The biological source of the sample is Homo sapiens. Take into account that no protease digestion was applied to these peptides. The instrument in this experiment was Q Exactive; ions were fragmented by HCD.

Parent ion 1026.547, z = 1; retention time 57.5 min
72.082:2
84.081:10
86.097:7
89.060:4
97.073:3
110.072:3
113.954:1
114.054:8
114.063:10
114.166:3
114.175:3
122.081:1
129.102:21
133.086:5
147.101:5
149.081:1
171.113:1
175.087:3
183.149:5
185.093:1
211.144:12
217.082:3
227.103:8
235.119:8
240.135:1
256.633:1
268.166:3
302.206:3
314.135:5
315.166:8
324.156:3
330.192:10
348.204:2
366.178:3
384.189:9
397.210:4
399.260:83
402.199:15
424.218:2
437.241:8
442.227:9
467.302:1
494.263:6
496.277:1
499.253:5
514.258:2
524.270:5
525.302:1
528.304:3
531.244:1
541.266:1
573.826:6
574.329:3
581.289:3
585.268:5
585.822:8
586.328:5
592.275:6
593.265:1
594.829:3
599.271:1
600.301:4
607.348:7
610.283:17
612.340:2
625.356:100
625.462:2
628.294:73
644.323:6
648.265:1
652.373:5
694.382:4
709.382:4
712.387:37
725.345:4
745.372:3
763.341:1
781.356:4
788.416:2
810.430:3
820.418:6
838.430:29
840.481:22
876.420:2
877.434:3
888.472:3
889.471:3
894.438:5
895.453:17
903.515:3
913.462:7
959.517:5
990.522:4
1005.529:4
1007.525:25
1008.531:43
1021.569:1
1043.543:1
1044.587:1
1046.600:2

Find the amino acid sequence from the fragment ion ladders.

Given a precursor m/z of 1026.547 and a charge of 1+, the neutral mass equals 1025.540 Da.

y-ion ladder, read starting at the C-terminus, from H2O plus a proton (19.018):
y? 302.206: +283.188 = an unresolved gap
y? 399.260: +97.054 = P
y? 528.304: +129.044 = E
y? 625.356: +97.052 = P
y? 712.387: +87.031 = S
y? 840.481: +128.094 = K
Last y -> MH+ (whole peptide): 186.07 = maybe W, or A + D, or E + G; order not shown

b series, N-terminal end first, starting from the mass of a proton (1.007):
b? 315.166: +314.159 = maybe K + W; order not shown
b? 402.199: +87.033 = S
b? 499.253: +97.054 = P
b? 628.294: +129.041 = E
b? 725.345: +97.051 = P
b? 838.430: +113.085 = L/I
b? 895.453: +57.023 = G
From: last b ion; to: whole peptide (MH+ - H2O); difference: 113.08 = L/I

Reading, N- to C-terminus: [gap 186.07]KSPEPLGL (unresolved stretches are given as masses). L = Leu or Ile.

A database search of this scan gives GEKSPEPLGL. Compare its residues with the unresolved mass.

GE weighs 186.064, for the gap of 186.07.
Peptide mass: 1025.539 Da (calculated).

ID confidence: confident
Peaks accounted for:
84.081: immonium K-NH3
86.097: immonium L/I
171.113: y2-H2O
183.149: internal-PL-CO
185.093: internal-SP
211.144: internal-PL
227.103: internal-PE
268.166: internal-PLG
302.206: y3
314.135: internal-SPE
315.166: b3
324.156: internal-PEP
397.210: internal-EPLG
399.260: y4
402.199: b4
437.241: internal-PEPL
442.227: internal-EKSP
494.263: internal-PEPLG
499.253: b5
528.304: y5
600.301: a6
607.348: y6-H2O
610.283: b6-H2O
625.356: y6
628.294: b6
694.382: y7-H2O
712.387: y7
725.345: b7
810.430: a8
820.418: b8-H2O
838.430: b8
840.481: y8
877.434: b9-H2O
895.453: b9
1008.531: parent-H2O